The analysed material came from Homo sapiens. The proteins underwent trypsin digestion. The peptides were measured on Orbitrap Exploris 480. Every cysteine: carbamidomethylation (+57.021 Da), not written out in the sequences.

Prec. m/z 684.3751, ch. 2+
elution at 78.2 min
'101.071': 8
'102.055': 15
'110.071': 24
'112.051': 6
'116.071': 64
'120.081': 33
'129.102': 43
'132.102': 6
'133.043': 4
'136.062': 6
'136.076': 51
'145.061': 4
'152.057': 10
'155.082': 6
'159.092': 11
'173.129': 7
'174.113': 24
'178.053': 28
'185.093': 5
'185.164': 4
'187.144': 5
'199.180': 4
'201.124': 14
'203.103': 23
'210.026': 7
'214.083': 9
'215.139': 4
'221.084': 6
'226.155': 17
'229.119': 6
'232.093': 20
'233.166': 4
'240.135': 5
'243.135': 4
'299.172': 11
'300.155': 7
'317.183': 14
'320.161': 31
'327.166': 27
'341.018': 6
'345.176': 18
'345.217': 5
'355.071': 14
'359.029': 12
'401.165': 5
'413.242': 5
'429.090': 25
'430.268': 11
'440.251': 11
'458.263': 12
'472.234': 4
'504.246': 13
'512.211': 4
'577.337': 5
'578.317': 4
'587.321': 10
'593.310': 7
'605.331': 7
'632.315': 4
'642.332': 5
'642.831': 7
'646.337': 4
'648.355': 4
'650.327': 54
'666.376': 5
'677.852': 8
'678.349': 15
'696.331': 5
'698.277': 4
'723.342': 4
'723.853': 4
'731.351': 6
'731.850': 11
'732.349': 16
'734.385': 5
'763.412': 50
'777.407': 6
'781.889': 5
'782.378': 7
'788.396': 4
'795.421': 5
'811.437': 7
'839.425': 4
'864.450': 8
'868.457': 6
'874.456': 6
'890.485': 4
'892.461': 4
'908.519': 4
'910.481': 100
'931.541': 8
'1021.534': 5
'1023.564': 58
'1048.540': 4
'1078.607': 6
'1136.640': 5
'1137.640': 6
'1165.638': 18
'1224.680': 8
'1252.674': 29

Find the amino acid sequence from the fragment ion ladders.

The 2+ precursor at m/z 684.3751 corresponds to a neutral mass of 1366.736 Da.

y ladder, starting at 19.018 for water plus a proton, read from the C-terminus:
y1 116.071: +97.053 = P
y2 203.103: +87.032 = S
y(n) 593.310: +390.207 = a gap, not read here
y(n) 650.327: +57.017 = G
y(n) 763.412: +113.085 = L/I
y(n) 910.481: +147.069 = F
y(n) 1023.564: +113.083 = L/I
y(n) 1136.640: +113.076 = L/I
Delta (MH+ - last y): 231.10 = a gap, not read here

b ions: N-terminus first, starting mass one proton (1.007):
b2 145.061: +144.054 = perhaps G + S (order unknown)
b3 232.093: +87.032 = S
b4 345.176: +113.083 = L/I
b5 458.263: +113.087 = L/I
b6 605.331: +147.068 = F
b(n) 931.541: +326.210 = a gap, not read here
b(n) 1078.607: +147.066 = F
b(n) 1165.638: +87.031 = S
b(n) 1252.674: +87.036 = S
The whole peptide (MH+ - H2O) lies 97.06 above the last b ion, matching P

b 931.541 plus y 593.310 differs from the neutral mass plus two protons by 156.10 = R

The steps fix {144.054}SLLFLGRFSSP, where a mass stands for residues that they leave open. I and L are not distinguished.

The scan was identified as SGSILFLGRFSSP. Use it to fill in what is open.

144.054: SG, 144.053 by calculation
The whole peptide comes to 1366.725 Da, against 1366.736 measured.

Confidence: 99%
Labelled peaks:
y1 116.07
imm. F 120.08
b2 145.06
SI-CO internal 173.13
y2-H2O 185.09
SI internal 201.12
y2 203.10
b3-H2O 214.08
b3 232.09
a4 317.18
b4-H2O 327.17
b4 345.18
a5 430.27
b5-H2O 440.25
b5 458.26
a6 577.34
b6-H2O 587.32
y5 593.31
b6 605.33
y6-H2O 632.32
y6 650.33
y7 763.41
y8 910.48
b9 931.54
y9 1023.56
b10 1078.61
y10 1136.64
a11 1137.64
b11 1165.64
a12 1224.68
b12 1252.67